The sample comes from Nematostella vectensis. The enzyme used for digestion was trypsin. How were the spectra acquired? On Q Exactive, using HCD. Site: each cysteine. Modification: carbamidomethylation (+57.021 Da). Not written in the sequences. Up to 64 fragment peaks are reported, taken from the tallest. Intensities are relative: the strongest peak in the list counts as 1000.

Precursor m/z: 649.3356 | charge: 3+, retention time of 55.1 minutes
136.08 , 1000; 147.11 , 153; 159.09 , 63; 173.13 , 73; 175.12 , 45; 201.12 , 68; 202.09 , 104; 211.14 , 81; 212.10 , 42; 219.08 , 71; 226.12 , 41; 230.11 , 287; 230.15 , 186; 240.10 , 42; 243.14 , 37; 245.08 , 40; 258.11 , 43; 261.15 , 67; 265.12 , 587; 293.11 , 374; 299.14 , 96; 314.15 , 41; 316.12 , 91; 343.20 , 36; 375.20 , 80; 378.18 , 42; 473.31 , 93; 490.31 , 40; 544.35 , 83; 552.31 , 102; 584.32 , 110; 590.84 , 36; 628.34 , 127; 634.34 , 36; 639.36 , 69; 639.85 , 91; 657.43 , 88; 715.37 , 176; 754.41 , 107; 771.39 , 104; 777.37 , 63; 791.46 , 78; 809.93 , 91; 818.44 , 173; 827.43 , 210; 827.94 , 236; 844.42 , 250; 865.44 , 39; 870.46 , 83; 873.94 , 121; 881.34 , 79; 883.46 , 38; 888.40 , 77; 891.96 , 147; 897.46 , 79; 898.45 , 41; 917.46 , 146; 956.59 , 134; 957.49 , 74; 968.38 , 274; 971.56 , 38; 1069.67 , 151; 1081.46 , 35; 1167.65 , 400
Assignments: 147.11: y1, 552.31: y4, 715.37: y5, 844.42: y6, 957.49: y7, 1167.65: y9, 584.32: y9 2+, 891.96: y14 2+, 293.11: b2, 639.36: y10-H2O 2+, 639.85: y10-NH3 2+, 754.41: y12-NH3 2+, 818.44: y13-H2O 2+, 883.46: y14-NH3 2+, 265.12: a2, 211.14: internal PL, 212.10: internal QT-H2O, 230.11: internal QT, 230.15: internal TK, 240.10: internal EQ-H2O, 243.14: internal NK, 258.11: internal EQ, 136.08: immonium Y
Sequence: YEEQTKPLIEYYNKK
ID confidence: confident
Monoisotopic mass: 1944.9833 Da
Matched intensity: 56%
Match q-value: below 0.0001
Protein match: GTP:AMP phosphotransferase, mitochondrial (NEMVEDRAFT_v1g184404, A7S170)
Species: Nematostella vectensis
Precursor neutral mass: 1944.985 Da